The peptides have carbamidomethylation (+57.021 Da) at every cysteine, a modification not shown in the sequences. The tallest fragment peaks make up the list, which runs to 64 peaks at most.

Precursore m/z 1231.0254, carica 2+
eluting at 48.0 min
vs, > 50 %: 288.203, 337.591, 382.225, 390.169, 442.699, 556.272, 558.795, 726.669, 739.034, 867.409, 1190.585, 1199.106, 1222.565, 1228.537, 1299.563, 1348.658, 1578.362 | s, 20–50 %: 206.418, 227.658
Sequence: IEM[Oxidation]WDNEDLADM[Oxidation]VDYEALEK
Match probability: 60%
Precursor neutral mass: 2460.036 Da
Peaks accounted for: {"867.409": "y7", "1228.537": "y10 +DM[Oxidation]V", "1299.563": "y11 +A", "390.169": "b3 +IEM[Oxidation]", "1348.658": "y12-CH4SO"}

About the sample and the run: Species listed for the study: Anaerostipes caccae and Pseudoramibacter alactolyticus. The sample: material: cells; time: mid-exponential phase. Protein digestion was performed with trypsin. MS2 spectra: HCD, acquired on Q Exactive.